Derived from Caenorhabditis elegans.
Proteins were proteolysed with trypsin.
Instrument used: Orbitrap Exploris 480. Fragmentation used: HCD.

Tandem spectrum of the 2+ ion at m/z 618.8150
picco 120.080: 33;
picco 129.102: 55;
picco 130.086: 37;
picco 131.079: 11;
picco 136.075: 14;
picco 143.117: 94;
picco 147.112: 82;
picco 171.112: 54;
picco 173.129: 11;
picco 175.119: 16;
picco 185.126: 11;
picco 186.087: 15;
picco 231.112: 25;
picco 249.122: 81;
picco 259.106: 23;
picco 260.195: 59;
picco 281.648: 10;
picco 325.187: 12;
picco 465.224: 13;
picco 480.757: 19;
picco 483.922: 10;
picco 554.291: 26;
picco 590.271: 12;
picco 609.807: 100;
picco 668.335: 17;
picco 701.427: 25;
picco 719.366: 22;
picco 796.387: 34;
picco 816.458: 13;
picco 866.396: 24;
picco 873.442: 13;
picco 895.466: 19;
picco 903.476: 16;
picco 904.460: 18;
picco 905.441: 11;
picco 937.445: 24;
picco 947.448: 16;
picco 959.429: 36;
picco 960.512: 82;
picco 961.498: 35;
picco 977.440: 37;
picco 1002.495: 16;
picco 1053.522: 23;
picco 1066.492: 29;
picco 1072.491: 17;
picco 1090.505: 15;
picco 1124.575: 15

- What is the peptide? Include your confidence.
  EFGSDGRVELK
Est. probability: 99%

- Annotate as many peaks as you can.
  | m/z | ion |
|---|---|
| 147.11 | y1+ |
| 260.20 | y2+ |
| 701.43 | y6+ |
| 816.46 | y7+ |
| 903.48 | y8+ |
| 960.51 | y9+ |
| 480.76 | y9++ |
| 554.29 | y10++ |
| 977.44 | b9+ |
| 1090.51 | b10+ |
| 129.10 | y1-H2O+ |
| 130.09 | y1-NH3+ |
| 259.11 | b2-H2O+ |
| 959.43 | b9-H2O+ |
| 1072.49 | b10-H2O+ |
| 249.12 | a2+ |
| 609.81 | p-H2O++ |
| 120.08 | Imm-F |

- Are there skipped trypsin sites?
  1, on the C-terminal side of R7.

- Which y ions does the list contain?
  y1, y2, y6, y7, y8, y9 and y10.